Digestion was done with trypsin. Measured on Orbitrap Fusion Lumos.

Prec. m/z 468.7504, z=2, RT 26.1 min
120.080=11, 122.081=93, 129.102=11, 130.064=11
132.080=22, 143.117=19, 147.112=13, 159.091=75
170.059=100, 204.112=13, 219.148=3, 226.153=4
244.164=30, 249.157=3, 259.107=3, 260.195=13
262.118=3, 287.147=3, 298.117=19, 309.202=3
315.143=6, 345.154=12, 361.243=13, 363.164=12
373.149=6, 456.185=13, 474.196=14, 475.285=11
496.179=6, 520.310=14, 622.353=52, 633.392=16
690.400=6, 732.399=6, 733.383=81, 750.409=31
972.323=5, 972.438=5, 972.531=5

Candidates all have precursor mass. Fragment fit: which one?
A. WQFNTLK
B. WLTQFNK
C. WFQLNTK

Result: A, WQFNTLK.

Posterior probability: 99%
What each peak is:
120.080: imm. F
129.102: y1-H2O
147.112: y1
159.091: imm. W
260.195: y2
262.118: internal FN
287.147: a2
298.117: b2-NH3
315.143: b2
345.154: internal FNT-H2O
361.243: y3
363.164: internal FNT
475.285: y4
622.353: y5
732.399: y6-H2O
733.383: y6-NH3
750.409: y6